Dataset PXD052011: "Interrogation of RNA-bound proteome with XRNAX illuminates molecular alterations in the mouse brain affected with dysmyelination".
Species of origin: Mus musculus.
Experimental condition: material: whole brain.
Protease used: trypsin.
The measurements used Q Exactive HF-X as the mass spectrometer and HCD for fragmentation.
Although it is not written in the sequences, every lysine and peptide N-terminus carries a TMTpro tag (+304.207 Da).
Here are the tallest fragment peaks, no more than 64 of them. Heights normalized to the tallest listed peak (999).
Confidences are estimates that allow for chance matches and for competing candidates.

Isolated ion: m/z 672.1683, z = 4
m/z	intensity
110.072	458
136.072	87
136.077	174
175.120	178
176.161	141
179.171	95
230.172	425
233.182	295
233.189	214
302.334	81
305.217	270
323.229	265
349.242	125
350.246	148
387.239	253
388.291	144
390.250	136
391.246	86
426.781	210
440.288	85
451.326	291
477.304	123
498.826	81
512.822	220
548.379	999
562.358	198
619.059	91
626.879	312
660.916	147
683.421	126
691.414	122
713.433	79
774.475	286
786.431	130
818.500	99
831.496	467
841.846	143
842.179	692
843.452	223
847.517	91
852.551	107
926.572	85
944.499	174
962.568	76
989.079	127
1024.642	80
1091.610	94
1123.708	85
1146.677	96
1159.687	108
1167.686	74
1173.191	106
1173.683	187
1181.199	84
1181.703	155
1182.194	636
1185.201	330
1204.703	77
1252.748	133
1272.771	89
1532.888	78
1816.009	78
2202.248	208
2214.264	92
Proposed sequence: KDTAVELGKGPEPK
Match confidence: 99%
Modifications: only the fixed ones | Elemental formula: C96[13C]28H209N21[15N]8O34 | Calculated mass: 2684.6219 Da | Precursor error: +8.3 ppm | Share of listed intensity explained: 35% | Backbone bonds with an ion: 10 of 13 | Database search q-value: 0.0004 | Observed mass: 2684.644 Da
What each peak is: y2 = 548.379 | y5 = 831.496 | b6 2+ = 626.879 | y1 = 451.326 | y4 = 774.475 | cleaved tag = 305.217 | b4 2+ = 512.822 | b2 2+ = 426.781 | b5 2+ = 562.358 | y7 2+ = 660.916 | b6 = 1252.748 | b7 2+ = 683.421 | b3 2+ = 477.304 | b2 = 852.551 | b9 3+ = 619.059 | b5 = 1123.708 | b4 = 1024.642 | b12 3+ = 713.433